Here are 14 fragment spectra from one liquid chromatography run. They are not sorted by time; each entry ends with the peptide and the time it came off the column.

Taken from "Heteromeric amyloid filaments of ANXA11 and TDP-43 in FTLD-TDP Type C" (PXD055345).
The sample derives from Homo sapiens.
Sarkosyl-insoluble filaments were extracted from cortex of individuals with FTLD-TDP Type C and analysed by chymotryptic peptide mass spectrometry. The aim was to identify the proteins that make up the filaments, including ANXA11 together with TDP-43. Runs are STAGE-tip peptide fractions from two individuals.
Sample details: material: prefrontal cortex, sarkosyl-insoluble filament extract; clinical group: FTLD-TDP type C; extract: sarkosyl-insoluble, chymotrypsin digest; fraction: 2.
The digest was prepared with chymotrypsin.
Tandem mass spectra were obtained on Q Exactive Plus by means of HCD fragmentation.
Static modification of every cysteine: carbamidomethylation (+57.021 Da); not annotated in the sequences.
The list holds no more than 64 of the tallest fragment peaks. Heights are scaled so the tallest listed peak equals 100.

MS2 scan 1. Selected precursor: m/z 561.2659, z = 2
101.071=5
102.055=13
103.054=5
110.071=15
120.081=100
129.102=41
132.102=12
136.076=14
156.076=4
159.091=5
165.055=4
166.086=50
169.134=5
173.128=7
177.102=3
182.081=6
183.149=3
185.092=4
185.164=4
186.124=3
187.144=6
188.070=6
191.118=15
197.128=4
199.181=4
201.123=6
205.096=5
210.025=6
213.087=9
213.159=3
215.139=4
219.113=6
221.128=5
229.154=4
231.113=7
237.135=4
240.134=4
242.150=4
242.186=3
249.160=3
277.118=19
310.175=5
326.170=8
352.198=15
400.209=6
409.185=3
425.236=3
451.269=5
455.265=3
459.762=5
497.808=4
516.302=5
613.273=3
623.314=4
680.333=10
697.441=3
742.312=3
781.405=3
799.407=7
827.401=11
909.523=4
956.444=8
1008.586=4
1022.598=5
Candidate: TLHVGDGFEF
Confidence: high
Peak assignments: 102.055: Imm-E; 110.071: Imm-H; 120.081: Imm-F; 166.086: y1; 177.102: internal-GF-CO; 187.144: a2; 197.128: b2-H2O; 205.096: internal-GF; 215.139: b2; 237.135: internal-HV; 277.118: y2-H2O; 352.198: b3; 409.185: internal-HVGD; 451.269: b4; 623.314: b6; 680.333: b7; 799.407: a8; 827.401: b8; 956.444: b9
RT (min): 90.5

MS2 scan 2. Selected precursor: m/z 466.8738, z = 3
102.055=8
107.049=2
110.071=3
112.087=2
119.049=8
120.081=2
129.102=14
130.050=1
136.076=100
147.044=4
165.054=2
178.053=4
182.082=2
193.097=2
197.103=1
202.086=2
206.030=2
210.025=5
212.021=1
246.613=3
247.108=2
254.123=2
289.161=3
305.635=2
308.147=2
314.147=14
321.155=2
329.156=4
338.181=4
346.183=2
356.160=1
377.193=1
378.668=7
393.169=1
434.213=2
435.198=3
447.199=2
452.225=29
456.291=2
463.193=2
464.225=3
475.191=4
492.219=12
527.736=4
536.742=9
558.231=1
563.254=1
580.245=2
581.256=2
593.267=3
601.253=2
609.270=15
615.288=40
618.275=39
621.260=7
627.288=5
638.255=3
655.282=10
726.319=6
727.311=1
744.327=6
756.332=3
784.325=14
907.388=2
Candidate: YGRDYEYNRY
Confidence: high
Peak assignments: 102.055: Imm-E; 112.087: Imm-R-NH3; 136.076: Imm-Y; 182.082: y1; 193.097: a2; 246.613: b4 2+; 308.147: y4 2+; 321.155: y2-NH3; 329.156: internal-GRD; 338.181: y2; 377.193: b3; 434.213: y3-H2O; 435.198: y3-NH3; 452.225: y3; 464.225: a4; 475.191: b4-NH3; 492.219: b4; 563.254: internal-EYNR; 581.256: y8-NH3 2+; 609.270: b9 2+; 615.288: y4; 618.275: y9 2+; 627.288: a5; 638.255: b5-NH3; 655.282: b5; 726.319: y5-H2O; 744.327: y5; 756.332: a6; 784.325: b6; 907.388: y6
RT (min): 30.7

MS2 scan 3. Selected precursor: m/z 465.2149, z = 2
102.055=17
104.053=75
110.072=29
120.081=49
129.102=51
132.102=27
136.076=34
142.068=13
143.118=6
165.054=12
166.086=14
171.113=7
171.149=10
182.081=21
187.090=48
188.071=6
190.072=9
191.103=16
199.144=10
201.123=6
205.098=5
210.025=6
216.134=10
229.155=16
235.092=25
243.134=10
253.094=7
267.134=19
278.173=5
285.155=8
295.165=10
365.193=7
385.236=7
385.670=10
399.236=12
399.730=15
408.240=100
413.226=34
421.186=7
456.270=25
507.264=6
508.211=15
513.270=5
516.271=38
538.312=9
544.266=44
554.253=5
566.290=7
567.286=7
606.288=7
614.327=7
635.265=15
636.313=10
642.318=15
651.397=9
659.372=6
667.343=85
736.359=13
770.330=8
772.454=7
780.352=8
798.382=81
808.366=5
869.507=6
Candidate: MMTRDYL
Confidence: high
Peak assignments: 104.053: Imm-M; 132.102: y1; 136.076: Imm-Y; 235.092: a2; 295.165: y2; 566.290: y4; 635.265: b5; 667.343: y5; 798.382: y6
RT (min): 50.6

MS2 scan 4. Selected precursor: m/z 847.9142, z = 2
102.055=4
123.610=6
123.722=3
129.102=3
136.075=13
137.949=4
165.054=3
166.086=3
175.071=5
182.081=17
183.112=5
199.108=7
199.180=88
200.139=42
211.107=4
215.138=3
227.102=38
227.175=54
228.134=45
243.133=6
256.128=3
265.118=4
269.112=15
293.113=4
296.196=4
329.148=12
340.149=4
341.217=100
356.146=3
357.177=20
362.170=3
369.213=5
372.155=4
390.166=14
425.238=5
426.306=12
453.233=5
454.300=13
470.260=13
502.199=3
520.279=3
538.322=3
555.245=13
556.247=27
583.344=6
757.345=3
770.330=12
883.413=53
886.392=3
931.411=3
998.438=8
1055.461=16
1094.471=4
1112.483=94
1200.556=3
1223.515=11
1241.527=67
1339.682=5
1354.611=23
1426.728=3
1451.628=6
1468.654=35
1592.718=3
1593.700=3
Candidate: LINLEGGDIREESSY
Confidence: high
Peak assignments: 102.055: Imm-E; 136.075: Imm-Y; 175.071: internal-SS; 182.081: y1; 199.180: a2; 200.139: internal-IN-CO; 215.138: internal-LE-CO; 227.175: b2; 228.134: internal-IN; 243.133: internal-LE; 269.112: y2; 341.217: b3; 356.146: y3; 357.177: internal-NLE; 426.306: a4; 454.300: b4; 470.260: internal-INLE; 583.344: b5; 770.330: y6; 883.413: y7; 998.438: y8; 1055.461: y9; 1094.471: y10-H2O; 1112.483: y10; 1223.515: y11-H2O; 1241.527: y11; 1339.682: b12; 1354.611: y12; 1451.628: y13-NH3; 1468.654: y13
RT (min): 76.7

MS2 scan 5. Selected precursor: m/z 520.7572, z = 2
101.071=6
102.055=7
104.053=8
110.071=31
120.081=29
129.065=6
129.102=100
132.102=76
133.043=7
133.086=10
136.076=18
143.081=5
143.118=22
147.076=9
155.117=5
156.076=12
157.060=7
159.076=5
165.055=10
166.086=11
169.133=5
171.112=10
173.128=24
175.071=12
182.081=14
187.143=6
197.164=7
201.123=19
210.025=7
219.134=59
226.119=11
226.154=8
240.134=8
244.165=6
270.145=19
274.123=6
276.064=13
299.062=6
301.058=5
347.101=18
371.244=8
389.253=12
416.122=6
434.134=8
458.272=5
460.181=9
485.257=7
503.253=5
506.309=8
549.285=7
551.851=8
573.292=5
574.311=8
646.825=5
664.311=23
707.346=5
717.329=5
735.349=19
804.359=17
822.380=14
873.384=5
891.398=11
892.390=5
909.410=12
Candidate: KFICDASSL
Confidence: high
Peak assignments: 120.081: Imm-F; 132.102: y1; 133.043: Imm-C(cam); 201.123: y2-H2O; 219.134: y2; 347.101: internal-CDA; 371.244: b3-H2O; 389.253: b3; 434.134: internal-CDAS; 549.285: b4; 664.311: b5; 735.349: b6; 822.380: b7; 891.398: b8-H2O; 892.390: b8-NH3; 909.410: b8
RT (min): 56.2

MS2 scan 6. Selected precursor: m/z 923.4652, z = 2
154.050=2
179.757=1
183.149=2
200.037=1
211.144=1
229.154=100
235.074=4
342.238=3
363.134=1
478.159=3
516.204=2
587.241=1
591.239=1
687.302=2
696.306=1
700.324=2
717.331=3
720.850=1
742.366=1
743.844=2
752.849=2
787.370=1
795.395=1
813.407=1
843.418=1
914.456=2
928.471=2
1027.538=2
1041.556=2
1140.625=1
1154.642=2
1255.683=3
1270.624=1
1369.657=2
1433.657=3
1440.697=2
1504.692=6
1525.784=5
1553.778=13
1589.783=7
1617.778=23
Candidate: SM[Oxidation]QDLTLIRDEDALPL
Confidence: high
Peak assignments: 211.144: y2-H2O; 229.154: y2; 235.074: b2; 342.238: y3; 363.134: b3; 478.159: b4; 516.204: internal-RDED; 591.239: b5; 717.331: b12 2+; 743.844: b13-H2O 2+; 752.849: b13 2+; 787.370: b7-H2O; 914.456: prec-H2O 2+; 928.471: y8; 1041.556: y9; 1154.642: y10; 1255.683: y11; 1369.657: b12-CH4SO; 1433.657: b12; 1440.697: b13-CH4SO; 1504.692: b13; 1553.778: b14-CH4SO; 1589.783: a14; 1617.778: b14
RT (min): 95.1

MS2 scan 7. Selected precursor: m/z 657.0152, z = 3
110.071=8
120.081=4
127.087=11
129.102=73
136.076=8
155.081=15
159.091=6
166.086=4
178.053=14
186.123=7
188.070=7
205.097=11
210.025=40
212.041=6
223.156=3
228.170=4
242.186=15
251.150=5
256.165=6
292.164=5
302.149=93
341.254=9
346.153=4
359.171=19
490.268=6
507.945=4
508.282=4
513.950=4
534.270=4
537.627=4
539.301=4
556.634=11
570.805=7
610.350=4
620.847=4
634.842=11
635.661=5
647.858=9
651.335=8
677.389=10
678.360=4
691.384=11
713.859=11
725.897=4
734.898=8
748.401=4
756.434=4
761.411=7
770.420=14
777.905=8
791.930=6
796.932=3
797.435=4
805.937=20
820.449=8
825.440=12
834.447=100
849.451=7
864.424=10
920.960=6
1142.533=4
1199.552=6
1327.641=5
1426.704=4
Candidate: IKVKGKCTTDHISAAGPW
Confidence: high
Peak assignments: 110.071: Imm-H; 127.087: internal-GP-CO; 155.081: internal-GP; 159.091: Imm-W; 186.123: internal-KG; 205.097: y1; 223.156: internal-HI-CO; 228.170: internal-KV; 242.186: b2; 251.150: internal-HI; 302.149: y2; 341.254: b3; 346.153: internal-GKC; 359.171: y3; 634.842: b11 2+; 651.335: prec-NH3 3+; 691.384: b12 2+; 725.897: b13-H2O 2+; 734.898: b13 2+; 761.411: b14-H2O 2+; 770.420: b14 2+; 796.932: b15-H2O 2+; 797.435: b15-H2O 2+ iso1; 805.937: b15 2+; 825.440: b16-H2O 2+; 834.447: b16 2+; 864.424: y16 2+
RT (min): 42.4

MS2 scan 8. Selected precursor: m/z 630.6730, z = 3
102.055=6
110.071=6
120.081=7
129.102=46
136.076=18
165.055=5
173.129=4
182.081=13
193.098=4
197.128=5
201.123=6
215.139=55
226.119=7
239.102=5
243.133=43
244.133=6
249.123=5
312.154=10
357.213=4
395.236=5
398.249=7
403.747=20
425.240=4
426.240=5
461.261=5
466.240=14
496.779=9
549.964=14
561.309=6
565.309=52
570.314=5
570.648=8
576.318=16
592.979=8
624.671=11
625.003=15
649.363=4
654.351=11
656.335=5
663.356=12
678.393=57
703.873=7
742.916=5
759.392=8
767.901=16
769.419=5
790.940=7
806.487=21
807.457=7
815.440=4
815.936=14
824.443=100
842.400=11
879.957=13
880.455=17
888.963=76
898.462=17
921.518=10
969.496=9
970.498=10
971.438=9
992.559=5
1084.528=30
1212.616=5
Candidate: IELQREEADKLVRQY
Confidence: high
Peak assignments: 102.055: Imm-E; 136.076: Imm-Y; 182.081: y1; 215.139: a2; 243.133: b2; 357.213: internal-DKL; 395.236: y6-NH3 2+; 398.249: internal-LQR; 403.747: y6 2+; 461.261: y7 2+; 466.240: y3; 496.779: y8 2+; 549.964: y13 3+; 565.309: y4; 592.979: y14 3+; 624.671: prec-H2O 3+; 625.003: prec-NH3 3+; 654.351: b11-H2O 2+; 663.356: b11 2+; 678.393: y5; 703.873: y11 2+; 759.392: y12-NH3 2+; 767.901: y12 2+; 769.419: b6; 790.940: b13 2+; 806.487: y6; 815.440: y13-H2O 2+; 815.936: y13-NH3 2+; 824.443: y13 2+; 879.957: y14-H2O 2+; 880.455: b7-H2O; 888.963: y14 2+; 898.462: b7; 921.518: y7; 969.496: b8; 970.498: b8 iso1; 992.559: y8; 1084.528: b9; 1212.616: b10
RT (min): 61.1

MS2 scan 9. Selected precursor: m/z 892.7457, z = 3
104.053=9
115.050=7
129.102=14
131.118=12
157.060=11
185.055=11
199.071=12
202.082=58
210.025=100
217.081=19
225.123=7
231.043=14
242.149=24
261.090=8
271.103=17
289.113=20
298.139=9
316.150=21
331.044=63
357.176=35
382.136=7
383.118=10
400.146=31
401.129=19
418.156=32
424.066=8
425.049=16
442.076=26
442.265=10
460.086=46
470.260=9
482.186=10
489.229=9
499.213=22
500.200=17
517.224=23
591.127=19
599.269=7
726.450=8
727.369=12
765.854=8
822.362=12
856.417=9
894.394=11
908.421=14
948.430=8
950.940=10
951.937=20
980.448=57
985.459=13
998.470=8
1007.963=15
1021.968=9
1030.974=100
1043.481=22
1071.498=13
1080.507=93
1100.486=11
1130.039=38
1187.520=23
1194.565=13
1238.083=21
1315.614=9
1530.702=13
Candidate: SNSEVVTGSGLDSQKSDEEYRELF
Confidence: high
Peak assignments: 185.055: b2-NH3; 199.071: internal-SE-H2O; 202.082: b2; 217.081: internal-SE; 271.103: b3-H2O; 289.113: b3; 298.139: internal-SEV-H2O; 316.150: internal-SEV; 400.146: b4-H2O; 401.129: b4-NH3; 418.156: b4; 489.229: a5; 499.213: b5-H2O; 500.200: b5-NH3; 517.224: b5; 599.269: b6-NH3; 727.369: y5; 765.854: y12 2+; 856.417: y6; 908.421: y15 2+; 951.937: y16 2+; 980.448: y17 2+; 985.459: y7; 1021.968: y18-H2O 2+; 1030.974: y18 2+; 1071.498: y19-H2O 2+; 1080.507: y19 2+; 1100.486: y8; 1130.039: y20 2+; 1187.520: y9; 1194.565: y21 2+; 1238.083: y22 2+; 1315.614: y10; 1530.702: y12
RT (min): 84.1

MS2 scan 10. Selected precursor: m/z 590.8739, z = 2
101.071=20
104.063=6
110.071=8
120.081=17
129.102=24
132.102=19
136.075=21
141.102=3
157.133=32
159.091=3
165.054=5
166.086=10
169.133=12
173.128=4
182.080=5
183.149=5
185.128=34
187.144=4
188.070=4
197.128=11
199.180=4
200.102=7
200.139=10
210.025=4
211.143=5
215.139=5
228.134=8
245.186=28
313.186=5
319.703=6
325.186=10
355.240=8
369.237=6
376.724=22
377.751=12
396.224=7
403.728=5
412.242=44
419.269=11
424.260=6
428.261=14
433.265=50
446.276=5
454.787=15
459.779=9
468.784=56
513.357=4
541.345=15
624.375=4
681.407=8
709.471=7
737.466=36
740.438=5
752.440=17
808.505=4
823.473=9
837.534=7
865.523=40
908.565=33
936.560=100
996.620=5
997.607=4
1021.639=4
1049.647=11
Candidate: LASRIPVQALL
Confidence: high
Peak assignments: 101.071: Imm-Q; 132.102: y1; 157.133: a2; 169.133: internal-PV-CO; 183.149: internal-IP-CO; 185.128: b2; 197.128: internal-PV; 200.102: internal-QA; 200.139: internal-VQ-CO; 211.143: internal-IP; 228.134: internal-VQ; 245.186: y2; 313.186: internal-QAL; 319.703: b6 2+; 325.186: internal-PVQ; 369.237: b7 2+; 396.224: internal-PVQA; 424.260: b8-H2O 2+; 428.261: b4; 433.265: b8 2+; 459.779: b9-H2O 2+; 468.784: b9 2+; 541.345: b5; 709.471: a7; 737.466: b7; 837.534: a8; 865.523: b8; 908.565: a9; 936.560: b9; 996.620: y9; 1049.647: b10
RT (min): 92.4

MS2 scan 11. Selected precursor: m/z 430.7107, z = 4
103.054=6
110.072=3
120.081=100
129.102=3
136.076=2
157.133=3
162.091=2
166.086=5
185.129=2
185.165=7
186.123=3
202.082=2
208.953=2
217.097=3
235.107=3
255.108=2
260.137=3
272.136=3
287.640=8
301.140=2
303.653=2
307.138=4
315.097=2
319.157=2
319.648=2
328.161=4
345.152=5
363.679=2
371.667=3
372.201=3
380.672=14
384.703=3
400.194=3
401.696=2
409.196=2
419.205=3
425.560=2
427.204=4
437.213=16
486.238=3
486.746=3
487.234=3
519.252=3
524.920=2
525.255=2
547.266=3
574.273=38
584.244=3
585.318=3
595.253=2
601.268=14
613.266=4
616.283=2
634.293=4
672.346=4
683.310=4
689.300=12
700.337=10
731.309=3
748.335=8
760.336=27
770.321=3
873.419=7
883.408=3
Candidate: FDRQSNVIADHRDF
Confidence: high
Peak assignments: 110.072: Imm-H; 120.081: Imm-F; 157.133: internal-IA-CO; 166.086: y1; 185.129: internal-IA; 202.082: internal-SN; 235.107: a2; 272.136: internal-DR; 287.640: y4 2+; 345.152: y5 2+; 371.667: y6-H2O 2+; 372.201: internal-RQS; 380.672: y6 2+; 400.194: internal-DRQ; 409.196: internal-DHR; 419.205: b3; 437.213: y3; 486.238: internal-RQSN; 486.746: y8 2+; 524.920: y13 3+; 525.255: y13 3+ iso1; 547.266: b4; 574.273: y4; 616.283: b5-H2O; 634.293: b5; 689.300: y5; 731.309: b6-NH3; 748.335: b6; 760.336: y6; 873.419: y7
RT (min): 44.2

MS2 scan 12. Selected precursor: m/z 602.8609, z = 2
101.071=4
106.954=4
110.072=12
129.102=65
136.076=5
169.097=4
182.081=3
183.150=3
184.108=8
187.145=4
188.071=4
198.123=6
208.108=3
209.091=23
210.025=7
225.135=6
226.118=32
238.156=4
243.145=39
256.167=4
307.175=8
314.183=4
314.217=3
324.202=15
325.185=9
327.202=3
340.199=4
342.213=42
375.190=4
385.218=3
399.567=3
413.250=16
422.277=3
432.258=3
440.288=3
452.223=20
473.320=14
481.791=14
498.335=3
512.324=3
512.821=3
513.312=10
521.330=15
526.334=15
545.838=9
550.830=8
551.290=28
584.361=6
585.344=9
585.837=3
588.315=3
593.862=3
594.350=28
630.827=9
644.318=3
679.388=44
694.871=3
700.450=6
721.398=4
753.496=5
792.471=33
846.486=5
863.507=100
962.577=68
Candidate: NKVAIKVGGRY
Confidence: high
Peak assignments: 136.076: Imm-Y; 182.081: y1; 225.135: b2-H2O; 226.118: b2-NH3; 243.145: b2; 314.217: a3; 324.202: b3-H2O; 325.185: b3-NH3; 340.199: y6 2+; 342.213: b3; 413.250: b4; 432.258: y8 2+; 452.223: y4; 481.791: y9 2+; 498.335: a5; 512.324: b10 2+; 512.821: b10 2+ iso1; 526.334: b5; 545.838: y10 2+; 551.290: y5; 594.350: prec-NH3 2+; 679.388: y6; 753.496: b7; 792.471: y7; 846.486: y8-NH3; 863.507: y8; 962.577: y9
RT (min): 26.4

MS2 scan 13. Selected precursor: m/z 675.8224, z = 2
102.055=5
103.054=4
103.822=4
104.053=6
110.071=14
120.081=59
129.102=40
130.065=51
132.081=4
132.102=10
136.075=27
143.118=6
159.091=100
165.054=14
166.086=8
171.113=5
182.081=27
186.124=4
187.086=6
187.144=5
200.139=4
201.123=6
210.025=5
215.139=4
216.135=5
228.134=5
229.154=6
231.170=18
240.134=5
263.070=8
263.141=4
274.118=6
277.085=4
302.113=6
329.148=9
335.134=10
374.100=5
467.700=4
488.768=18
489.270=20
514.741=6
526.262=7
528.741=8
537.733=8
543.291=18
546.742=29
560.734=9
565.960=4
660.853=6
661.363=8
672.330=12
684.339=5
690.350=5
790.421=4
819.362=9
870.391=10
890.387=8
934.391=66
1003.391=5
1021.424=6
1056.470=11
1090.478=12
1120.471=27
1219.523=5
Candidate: KSNNVEM[Oxidation]DWVL
Confidence: high
Peak assignments: 102.055: Imm-E; 104.053: Imm-M; 132.102: y1; 159.091: Imm-W; 216.135: b2; 231.170: y2; 263.141: b5-H2O 2+; 467.700: b8 2+; 526.262: b5-NH3; 543.291: b5; 560.734: b9 2+; 672.330: b6; 819.362: b7; 870.391: b8-CH4SO; 934.391: b8; 1056.470: b9-CH4SO; 1120.471: b9
RT (min): 81.5

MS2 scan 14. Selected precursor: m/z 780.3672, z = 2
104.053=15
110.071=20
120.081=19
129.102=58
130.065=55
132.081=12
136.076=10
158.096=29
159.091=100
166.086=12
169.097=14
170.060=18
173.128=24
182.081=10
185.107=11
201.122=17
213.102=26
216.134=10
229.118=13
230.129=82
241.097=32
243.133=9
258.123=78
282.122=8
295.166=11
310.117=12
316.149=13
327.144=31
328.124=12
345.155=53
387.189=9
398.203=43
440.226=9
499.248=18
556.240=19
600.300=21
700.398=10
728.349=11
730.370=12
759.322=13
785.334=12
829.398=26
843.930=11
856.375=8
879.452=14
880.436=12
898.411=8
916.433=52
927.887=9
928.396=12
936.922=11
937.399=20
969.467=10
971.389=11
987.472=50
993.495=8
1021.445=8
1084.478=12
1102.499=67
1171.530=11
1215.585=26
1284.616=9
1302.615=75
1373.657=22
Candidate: WASLDASTQTTHEL
Confidence: high
Peak assignments: 110.071: Imm-H; 159.091: Imm-W; 173.128: internal-SL-CO; 201.122: internal-SL; 229.118: internal-LD; 230.129: a2; 243.133: y2-H2O; 258.123: b2; 316.149: internal-SLD; 327.144: b3-H2O; 345.155: b3; 387.189: internal-ASLD; 398.203: y3; 440.226: b4-H2O; 499.248: y4; 600.300: y5; 728.349: y6; 829.398: y7; 916.433: y8; 969.467: y9-H2O; 987.472: y9; 1084.478: y10-H2O; 1102.499: y10; 1215.585: y11; 1284.616: y12-H2O; 1302.615: y12; 1373.657: y13
RT (min): 70.9